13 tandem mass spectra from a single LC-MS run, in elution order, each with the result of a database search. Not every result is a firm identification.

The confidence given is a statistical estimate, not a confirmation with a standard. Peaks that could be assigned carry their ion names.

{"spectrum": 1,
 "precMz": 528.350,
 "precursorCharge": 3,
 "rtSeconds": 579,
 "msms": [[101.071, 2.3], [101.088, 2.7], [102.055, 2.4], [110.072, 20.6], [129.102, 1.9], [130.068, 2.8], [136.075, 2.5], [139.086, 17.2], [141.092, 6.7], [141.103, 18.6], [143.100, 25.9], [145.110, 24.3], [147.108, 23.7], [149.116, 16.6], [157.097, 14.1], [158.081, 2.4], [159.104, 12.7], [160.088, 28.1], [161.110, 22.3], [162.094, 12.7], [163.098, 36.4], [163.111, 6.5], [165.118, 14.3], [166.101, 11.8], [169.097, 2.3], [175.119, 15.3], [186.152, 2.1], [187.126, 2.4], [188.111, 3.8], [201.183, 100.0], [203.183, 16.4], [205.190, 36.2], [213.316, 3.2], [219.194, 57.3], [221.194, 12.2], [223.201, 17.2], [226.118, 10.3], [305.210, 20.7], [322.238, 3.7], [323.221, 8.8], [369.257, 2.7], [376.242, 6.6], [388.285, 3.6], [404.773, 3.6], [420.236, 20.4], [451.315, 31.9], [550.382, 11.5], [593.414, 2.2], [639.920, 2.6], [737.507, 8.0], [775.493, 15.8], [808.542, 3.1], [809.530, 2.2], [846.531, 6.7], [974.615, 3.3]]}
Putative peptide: no peptide assigned

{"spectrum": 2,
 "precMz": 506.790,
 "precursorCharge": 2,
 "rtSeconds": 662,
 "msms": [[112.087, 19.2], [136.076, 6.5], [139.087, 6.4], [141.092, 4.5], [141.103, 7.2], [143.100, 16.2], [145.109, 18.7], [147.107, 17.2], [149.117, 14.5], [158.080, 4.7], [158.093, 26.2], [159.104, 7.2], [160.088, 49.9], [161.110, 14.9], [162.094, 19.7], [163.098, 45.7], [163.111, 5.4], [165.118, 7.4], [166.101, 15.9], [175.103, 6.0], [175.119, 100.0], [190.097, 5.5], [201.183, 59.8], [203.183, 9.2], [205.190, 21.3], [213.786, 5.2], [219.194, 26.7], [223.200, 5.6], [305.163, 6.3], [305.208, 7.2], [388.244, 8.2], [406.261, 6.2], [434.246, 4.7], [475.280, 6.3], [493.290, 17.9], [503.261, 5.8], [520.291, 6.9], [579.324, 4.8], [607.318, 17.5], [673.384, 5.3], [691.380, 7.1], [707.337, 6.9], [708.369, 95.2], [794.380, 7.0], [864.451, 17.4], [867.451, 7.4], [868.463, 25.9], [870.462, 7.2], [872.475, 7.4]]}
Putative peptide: unknown

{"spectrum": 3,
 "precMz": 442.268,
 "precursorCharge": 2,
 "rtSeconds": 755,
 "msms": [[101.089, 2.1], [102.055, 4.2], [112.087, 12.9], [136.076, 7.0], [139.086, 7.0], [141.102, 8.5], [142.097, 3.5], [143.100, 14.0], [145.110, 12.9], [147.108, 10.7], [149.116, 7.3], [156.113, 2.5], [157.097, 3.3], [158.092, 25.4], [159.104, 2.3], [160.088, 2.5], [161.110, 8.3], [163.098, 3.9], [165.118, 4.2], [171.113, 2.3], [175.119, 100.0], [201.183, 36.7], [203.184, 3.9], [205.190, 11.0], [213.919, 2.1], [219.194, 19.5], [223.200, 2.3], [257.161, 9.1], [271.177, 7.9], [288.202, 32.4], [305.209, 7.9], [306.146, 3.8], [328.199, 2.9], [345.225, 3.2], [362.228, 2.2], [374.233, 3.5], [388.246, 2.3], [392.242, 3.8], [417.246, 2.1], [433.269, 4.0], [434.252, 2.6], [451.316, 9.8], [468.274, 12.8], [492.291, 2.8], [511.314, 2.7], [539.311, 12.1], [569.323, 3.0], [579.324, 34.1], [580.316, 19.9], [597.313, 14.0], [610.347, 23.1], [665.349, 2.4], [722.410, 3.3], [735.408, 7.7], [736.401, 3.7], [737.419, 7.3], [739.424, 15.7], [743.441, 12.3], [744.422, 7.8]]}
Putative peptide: unidentified

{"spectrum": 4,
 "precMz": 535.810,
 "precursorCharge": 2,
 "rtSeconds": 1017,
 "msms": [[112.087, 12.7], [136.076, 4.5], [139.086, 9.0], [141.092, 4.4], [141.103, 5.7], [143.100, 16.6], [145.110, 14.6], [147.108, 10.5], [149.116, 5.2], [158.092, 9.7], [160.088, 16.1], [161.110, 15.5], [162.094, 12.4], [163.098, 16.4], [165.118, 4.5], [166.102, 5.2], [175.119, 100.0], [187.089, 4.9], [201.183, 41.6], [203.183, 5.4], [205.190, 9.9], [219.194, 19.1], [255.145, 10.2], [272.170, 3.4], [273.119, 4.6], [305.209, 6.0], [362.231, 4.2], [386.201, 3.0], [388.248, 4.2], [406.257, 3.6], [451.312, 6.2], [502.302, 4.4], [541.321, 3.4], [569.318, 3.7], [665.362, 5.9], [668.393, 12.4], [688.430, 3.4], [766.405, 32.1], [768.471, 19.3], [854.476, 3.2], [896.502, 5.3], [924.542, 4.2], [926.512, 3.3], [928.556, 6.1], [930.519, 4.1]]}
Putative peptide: unassigned

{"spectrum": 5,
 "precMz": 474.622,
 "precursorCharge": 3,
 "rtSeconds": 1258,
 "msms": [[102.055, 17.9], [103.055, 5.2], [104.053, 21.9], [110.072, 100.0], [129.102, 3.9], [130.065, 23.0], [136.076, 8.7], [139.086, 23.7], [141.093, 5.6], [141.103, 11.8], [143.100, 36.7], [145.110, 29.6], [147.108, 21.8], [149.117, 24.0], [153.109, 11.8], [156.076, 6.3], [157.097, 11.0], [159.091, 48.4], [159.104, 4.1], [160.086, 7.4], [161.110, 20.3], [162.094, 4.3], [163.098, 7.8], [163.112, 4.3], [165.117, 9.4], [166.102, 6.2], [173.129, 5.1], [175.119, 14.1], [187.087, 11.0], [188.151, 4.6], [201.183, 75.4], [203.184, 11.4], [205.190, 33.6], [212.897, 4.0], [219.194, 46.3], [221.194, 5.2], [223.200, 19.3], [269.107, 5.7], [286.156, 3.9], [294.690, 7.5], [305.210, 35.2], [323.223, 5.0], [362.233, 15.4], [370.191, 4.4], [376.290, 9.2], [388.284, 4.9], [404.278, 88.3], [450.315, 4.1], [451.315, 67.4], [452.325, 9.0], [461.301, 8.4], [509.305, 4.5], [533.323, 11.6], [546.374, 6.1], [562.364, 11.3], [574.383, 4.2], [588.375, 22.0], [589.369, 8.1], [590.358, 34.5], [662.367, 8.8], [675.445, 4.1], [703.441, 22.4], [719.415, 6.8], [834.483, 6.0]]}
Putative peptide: no reliable match

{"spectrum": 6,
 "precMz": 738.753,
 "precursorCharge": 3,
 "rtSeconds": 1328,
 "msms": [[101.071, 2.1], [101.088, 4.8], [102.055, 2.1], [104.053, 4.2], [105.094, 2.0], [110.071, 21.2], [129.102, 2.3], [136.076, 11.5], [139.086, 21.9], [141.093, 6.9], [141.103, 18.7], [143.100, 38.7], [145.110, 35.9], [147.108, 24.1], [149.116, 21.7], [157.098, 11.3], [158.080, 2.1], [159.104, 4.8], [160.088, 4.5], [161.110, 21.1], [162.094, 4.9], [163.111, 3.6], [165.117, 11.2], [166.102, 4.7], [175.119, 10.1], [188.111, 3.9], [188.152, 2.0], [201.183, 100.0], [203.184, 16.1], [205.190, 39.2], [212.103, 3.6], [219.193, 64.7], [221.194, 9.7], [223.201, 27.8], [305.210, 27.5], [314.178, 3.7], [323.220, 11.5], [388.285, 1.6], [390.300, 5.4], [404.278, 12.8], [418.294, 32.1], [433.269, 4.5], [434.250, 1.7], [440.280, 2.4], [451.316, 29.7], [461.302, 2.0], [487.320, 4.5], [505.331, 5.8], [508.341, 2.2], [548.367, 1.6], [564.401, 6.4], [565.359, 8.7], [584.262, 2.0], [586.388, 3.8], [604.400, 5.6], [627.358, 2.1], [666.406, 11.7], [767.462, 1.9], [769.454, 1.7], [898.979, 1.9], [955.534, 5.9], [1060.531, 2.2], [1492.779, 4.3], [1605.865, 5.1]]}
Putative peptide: no peptide assigned

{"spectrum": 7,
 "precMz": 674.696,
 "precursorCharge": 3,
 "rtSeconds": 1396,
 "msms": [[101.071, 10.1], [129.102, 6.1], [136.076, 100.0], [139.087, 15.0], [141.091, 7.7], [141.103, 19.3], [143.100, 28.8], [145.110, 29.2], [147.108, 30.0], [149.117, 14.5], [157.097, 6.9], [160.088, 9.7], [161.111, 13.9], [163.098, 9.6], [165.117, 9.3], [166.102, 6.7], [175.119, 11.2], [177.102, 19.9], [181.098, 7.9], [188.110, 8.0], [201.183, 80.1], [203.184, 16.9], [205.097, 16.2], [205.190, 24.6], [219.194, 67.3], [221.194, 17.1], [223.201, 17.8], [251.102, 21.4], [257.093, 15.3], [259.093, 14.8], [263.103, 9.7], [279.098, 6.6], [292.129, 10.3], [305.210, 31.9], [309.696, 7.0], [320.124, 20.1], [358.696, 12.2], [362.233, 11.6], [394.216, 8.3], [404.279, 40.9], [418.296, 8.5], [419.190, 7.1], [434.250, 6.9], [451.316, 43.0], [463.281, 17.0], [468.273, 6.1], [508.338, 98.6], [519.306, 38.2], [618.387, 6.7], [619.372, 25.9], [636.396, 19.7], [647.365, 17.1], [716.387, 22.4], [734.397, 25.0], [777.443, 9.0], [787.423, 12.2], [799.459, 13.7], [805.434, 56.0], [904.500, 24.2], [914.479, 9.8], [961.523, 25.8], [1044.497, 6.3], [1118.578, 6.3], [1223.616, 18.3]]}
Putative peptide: no peptide assigned

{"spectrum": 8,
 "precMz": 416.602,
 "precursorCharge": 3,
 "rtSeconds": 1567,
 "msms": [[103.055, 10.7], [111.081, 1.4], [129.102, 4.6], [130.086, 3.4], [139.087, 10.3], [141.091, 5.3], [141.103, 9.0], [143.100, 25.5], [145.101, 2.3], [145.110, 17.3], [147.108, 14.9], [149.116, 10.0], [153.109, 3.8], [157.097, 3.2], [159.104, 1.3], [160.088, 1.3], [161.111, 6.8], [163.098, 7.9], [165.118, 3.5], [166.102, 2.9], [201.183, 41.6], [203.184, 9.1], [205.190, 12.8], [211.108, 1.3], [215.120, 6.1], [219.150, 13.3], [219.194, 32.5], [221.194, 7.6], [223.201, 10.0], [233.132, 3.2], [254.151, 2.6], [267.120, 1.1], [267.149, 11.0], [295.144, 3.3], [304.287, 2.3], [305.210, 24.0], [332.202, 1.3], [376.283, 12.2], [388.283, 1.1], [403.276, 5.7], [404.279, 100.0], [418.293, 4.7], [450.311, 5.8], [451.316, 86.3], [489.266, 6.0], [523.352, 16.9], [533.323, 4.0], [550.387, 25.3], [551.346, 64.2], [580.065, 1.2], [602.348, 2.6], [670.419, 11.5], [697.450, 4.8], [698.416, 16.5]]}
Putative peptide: none found

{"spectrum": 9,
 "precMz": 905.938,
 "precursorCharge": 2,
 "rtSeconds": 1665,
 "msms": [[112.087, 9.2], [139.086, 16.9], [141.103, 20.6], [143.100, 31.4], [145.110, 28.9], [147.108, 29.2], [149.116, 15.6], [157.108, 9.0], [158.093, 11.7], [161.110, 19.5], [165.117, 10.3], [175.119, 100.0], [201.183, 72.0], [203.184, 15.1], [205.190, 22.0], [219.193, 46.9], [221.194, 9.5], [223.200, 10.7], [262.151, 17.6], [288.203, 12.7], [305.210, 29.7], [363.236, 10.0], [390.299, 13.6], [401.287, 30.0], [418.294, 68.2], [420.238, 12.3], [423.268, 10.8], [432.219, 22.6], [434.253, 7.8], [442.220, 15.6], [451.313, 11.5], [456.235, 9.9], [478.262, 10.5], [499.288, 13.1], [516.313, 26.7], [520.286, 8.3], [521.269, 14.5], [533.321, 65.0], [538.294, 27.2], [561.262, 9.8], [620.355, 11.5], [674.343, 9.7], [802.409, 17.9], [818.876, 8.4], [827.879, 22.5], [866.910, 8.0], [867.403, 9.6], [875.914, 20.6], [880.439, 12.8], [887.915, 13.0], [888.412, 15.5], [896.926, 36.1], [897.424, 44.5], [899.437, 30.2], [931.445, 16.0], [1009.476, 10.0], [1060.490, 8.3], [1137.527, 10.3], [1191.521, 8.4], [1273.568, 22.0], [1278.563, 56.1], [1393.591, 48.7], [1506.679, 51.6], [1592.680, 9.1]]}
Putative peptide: unassigned

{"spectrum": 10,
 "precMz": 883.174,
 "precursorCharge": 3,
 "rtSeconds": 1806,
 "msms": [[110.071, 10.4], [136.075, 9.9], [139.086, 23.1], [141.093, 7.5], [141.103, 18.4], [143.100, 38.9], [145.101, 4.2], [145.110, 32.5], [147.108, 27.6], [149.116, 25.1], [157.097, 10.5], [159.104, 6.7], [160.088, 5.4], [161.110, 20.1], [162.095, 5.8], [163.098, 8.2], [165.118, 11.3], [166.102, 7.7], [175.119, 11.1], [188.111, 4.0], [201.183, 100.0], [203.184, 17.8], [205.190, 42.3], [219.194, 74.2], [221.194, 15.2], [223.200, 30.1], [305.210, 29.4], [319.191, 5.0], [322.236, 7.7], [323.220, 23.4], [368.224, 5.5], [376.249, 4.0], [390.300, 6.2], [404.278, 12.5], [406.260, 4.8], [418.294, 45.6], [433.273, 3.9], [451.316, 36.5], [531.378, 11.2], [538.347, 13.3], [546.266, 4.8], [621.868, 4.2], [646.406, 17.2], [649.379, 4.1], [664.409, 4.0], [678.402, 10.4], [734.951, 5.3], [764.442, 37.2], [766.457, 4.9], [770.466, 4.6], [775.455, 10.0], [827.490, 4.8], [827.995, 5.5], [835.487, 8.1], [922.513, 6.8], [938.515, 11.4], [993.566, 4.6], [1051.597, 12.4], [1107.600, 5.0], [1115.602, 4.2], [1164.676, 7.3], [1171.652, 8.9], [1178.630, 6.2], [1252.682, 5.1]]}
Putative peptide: unassigned

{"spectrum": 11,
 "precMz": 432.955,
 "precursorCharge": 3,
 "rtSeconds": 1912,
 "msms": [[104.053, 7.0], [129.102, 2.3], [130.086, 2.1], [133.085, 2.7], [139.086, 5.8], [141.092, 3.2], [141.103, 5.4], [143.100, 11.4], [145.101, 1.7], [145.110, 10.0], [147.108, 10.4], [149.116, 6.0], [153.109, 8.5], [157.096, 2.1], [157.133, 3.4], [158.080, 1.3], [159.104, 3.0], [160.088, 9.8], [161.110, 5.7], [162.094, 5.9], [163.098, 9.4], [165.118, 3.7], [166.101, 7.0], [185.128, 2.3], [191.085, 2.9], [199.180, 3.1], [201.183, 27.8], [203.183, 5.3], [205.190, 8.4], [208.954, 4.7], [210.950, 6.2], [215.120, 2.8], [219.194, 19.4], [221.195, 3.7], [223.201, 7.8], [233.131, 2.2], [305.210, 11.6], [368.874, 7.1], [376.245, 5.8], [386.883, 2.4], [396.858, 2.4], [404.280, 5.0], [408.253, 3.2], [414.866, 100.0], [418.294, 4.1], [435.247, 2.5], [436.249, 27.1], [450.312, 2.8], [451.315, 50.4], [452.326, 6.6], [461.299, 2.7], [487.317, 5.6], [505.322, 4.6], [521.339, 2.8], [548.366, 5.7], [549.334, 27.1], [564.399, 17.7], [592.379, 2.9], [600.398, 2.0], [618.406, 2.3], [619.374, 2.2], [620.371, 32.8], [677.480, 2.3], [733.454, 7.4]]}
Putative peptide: unassigned

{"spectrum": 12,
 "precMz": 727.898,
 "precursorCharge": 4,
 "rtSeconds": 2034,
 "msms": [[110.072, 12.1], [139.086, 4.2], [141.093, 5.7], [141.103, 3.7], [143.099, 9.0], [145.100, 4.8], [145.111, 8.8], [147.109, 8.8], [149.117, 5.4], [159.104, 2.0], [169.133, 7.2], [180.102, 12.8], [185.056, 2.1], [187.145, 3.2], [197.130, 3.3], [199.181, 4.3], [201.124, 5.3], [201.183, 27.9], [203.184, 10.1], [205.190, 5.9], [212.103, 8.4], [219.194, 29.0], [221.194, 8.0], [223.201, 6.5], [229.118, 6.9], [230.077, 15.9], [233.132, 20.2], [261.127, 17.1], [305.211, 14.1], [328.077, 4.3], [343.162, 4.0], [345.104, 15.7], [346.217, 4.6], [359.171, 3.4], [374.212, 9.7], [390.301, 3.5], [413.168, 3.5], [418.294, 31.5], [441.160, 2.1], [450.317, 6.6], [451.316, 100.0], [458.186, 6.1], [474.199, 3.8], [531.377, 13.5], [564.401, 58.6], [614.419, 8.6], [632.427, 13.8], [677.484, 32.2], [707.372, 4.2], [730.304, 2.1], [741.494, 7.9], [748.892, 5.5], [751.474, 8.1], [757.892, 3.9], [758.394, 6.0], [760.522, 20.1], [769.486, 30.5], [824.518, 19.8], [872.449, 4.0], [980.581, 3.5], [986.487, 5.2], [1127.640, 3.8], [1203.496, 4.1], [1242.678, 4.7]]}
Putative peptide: no reliable match

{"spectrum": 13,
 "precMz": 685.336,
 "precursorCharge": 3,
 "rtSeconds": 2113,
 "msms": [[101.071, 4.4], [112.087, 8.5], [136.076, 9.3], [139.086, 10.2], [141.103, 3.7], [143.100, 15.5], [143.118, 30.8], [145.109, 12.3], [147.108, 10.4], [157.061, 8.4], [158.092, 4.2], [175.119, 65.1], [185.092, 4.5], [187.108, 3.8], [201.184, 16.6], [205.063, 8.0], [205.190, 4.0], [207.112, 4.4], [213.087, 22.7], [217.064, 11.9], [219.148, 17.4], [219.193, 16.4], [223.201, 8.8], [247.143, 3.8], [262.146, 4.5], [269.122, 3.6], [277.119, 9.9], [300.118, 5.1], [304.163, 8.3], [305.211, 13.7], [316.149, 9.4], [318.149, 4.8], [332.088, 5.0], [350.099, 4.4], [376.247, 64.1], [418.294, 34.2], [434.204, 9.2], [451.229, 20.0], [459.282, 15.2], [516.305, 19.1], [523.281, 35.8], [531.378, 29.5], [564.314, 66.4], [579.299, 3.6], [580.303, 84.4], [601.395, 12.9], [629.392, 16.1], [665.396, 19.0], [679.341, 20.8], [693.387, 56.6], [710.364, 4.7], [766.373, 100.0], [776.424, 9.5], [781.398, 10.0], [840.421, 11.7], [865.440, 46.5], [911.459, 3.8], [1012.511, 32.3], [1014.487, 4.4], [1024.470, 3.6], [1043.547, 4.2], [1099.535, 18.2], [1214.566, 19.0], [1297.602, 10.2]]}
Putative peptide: unidentified
Seems to contain ions of: (itraq8)-AM(ox)GIM(ox)NSFVSDIFER (3+), giving y1 175.119, y2 304.163, y3 451.229, y4 564.314, b3 580.303, y5 679.341, b4 693.387, y6 766.373, b5 840.421, y7 865.440, y8 1012.511, y9 1099.535

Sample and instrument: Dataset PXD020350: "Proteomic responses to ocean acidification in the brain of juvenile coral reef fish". Derived from Acanthochromis polyacanthus. Sample conditions: material: whole brain; time: juvenile, 5 weeks old; extract: protein, tryptic peptides, SCX fractionated; mixed channels: control and elevated CO2 (short-term, long-term, inter-generational) for sensitive and tolerant parental phenotypes. Proteins were subjected to digestion with trypsin. Note that the instrument was Q Exactive HF.